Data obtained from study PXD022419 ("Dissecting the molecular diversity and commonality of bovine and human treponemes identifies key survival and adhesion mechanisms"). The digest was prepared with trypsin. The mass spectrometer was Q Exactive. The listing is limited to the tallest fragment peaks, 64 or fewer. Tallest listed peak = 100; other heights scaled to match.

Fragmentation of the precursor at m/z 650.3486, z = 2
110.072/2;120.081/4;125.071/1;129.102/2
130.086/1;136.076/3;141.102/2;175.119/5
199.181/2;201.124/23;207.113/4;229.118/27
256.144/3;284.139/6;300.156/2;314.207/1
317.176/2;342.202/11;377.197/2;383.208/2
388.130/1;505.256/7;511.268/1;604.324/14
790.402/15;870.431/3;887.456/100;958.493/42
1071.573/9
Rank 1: DLIAPWVQAMR
P(correct): 0.99
Other contenders: -
Modified residues: none
Error: +1.6 ppm
Intensity explained: 91%
Marked peaks: 887.46: y7; 958.49: y8; 229.12: b2; 201.12: a2; 790.40: y6; 604.32: y5; 342.20: b3; 1071.57: y9; 505.26: y4; 284.14: internal PW; 175.12: y1; 256.14: internal PW-CO; 870.43: y7-NH3; 383.21: internal PWV; 377.20: y3; 511.27: internal PWVQ; 314.21: a3